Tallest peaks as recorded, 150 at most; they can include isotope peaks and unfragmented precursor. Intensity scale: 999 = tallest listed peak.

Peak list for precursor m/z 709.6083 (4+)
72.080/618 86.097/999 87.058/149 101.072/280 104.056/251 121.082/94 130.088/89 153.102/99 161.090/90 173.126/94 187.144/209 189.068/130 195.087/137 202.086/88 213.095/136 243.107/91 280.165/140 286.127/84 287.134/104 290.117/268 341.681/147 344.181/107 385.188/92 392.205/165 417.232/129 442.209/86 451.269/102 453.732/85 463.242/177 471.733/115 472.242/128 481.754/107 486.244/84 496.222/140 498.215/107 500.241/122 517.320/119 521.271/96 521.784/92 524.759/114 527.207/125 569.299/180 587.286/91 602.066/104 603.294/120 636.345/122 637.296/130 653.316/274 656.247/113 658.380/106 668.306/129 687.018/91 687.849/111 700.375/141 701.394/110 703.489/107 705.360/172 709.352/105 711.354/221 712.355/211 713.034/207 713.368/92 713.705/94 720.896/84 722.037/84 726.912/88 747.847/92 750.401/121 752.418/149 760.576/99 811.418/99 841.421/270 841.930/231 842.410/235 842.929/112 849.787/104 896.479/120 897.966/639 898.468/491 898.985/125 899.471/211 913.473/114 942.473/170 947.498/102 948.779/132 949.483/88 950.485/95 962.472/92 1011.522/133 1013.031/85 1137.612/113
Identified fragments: 392.21 = y7^2; 896.48 = y8; 1137.61 = y10; 841.42 = y15^2; 897.97 = y16^2; 947.50 = y17^2; 1011.52 = y18^2; 750.40 = y20^3; 189.07 = b2; 290.12 = b3; 486.24 = b5; 587.29 = b6; 700.38 = b7; 942.47 = b9; 130.09 = y1-NH3; 711.35 = y13-NH3^2; 705.36 = prec-NH3^4; 72.08 = V immonium; 86.10 = L/I immonium; 101.07 = Q immonium; 104.06 = M immonium; 898.47 = y16^2 iso1
Shortlist:
1. MGTPVTINQVLDQETAQLIAEELGHK 90%
Calculated mass: 2834.4484 Da | Precursor mass error: -15.6 ppm | Share of listed intensity explained: 40% | Bond coverage: 12 of 25 | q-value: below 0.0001 | Species: Pseudomonas putida

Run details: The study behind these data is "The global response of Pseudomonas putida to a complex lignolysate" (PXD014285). The sample analysed here came from Pseudomonas putida KT2440. Proteins were subjected to digestion with trypsin. The peptides were measured on 6550 iFunnel Q-TOF LC/MS.